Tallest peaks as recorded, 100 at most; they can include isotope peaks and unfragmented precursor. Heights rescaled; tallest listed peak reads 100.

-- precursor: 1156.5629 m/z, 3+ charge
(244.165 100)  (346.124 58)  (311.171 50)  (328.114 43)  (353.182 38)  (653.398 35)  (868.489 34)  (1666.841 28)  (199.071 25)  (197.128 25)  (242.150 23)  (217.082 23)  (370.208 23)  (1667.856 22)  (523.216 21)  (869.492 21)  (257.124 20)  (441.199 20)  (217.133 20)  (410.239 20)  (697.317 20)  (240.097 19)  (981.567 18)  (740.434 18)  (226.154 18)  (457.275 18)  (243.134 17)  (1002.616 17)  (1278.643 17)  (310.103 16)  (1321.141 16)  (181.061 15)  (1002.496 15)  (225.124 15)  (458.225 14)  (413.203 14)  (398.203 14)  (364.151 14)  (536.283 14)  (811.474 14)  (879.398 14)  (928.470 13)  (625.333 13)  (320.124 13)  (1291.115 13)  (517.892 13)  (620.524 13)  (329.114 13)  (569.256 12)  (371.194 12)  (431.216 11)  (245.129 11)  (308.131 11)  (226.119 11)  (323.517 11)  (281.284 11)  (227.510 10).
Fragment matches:
* 244.165 = y2
* 457.275 = y4
* 653.398 = y6
* 740.434 = y7
* 811.474 = y8
* 868.489 = y9
* 981.567 = y10
* 1666.841 = y15
* 217.082 = b2
* 346.124 = b3
* 226.154 = y2-H2O
* 199.071 = b2-H2O
* 328.114 = b3-H2O
* 441.199 = b4-H2O
* 569.256 = b5-H2O
* 697.317 = b6-H2O
* 197.128 = int PV
* 217.133 = int PF-CO
* 225.124 = int EL-H2O
* 242.150 = int LQ
* 243.134 = int EL
* 245.129 = int PF
* 257.124 = int QQ
* 311.171 = int PVN
* 320.124 = int GFD
* 353.182 = int ELQ-H2O
* 364.151 = int DFT
* 370.208 = int LQQ
* 371.194 = int ELQ
* 398.203 = int SPVN
* 410.239 = int PVNV
* 458.225 = int SELQ
* 523.216 = int PFYD
* 536.283 = int KPFY
* 329.114 = b3-H2O isotope
* 869.492 = y9 isotope
* 1667.856 = y15 isotope
Candidate sequences:
#1 ESELQQLGFDFTYDKPFYDYLGASPVNVPK, probability 90%
Calculated mass: 3466.6609 Da
Matched intensity: 77%
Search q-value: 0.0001
Neutral mass: 3466.667 Da

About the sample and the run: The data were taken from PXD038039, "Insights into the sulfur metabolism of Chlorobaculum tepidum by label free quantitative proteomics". Sample species: Chlorobaculum tepidum TLS. Proteolysis: trypsin. These are HCD spectra.